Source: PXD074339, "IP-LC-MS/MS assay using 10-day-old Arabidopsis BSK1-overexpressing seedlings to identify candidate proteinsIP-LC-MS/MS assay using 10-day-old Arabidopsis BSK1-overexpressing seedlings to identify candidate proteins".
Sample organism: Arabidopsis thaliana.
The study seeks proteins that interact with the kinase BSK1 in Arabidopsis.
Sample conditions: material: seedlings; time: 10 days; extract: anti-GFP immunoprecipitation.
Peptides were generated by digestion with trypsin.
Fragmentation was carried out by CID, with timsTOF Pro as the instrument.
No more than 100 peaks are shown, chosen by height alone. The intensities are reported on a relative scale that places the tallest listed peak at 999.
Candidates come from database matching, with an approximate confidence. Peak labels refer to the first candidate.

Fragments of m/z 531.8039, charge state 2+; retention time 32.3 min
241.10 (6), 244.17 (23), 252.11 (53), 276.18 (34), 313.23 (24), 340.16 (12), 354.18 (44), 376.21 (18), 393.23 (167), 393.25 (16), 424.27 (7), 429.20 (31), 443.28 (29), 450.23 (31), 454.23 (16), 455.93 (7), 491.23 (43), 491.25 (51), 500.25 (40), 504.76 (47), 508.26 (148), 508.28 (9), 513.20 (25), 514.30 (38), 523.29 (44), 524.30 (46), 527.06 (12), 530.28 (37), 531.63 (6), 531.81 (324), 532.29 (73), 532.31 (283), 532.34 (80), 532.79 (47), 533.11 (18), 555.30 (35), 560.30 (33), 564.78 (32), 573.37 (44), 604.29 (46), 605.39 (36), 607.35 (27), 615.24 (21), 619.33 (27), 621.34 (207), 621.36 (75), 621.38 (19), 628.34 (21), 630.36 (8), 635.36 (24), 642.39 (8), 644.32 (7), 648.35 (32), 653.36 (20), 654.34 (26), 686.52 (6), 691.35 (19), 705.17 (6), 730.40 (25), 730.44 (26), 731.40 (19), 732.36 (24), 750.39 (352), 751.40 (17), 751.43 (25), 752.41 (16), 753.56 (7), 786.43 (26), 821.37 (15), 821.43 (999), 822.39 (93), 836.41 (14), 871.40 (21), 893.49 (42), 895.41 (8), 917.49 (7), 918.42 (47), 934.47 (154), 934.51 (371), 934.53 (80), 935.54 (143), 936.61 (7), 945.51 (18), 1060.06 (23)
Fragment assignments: 313.23 b3 | 376.21 y3-NH3 | 393.23 y3 | 424.27 b4-H2O | 429.20 internal AELD | 491.23 y4-NH3 | 508.26 y4 | 523.29 parent-NH3++ | 531.81 parent++ | 621.34 y5 | 653.36 b6-NH3 | 750.39 y6 | 751.40 y6 13C | 752.41 y6 13C2 | 821.43 y7 | 917.49 y8-NH3 | 934.51 y8
Call: KLAELDAFR, 99%
Modifications: none
Chemical formula: C48H79N13O14
Theoretical neutral mass: 1061.5869 Da
Intensity explained: 53%
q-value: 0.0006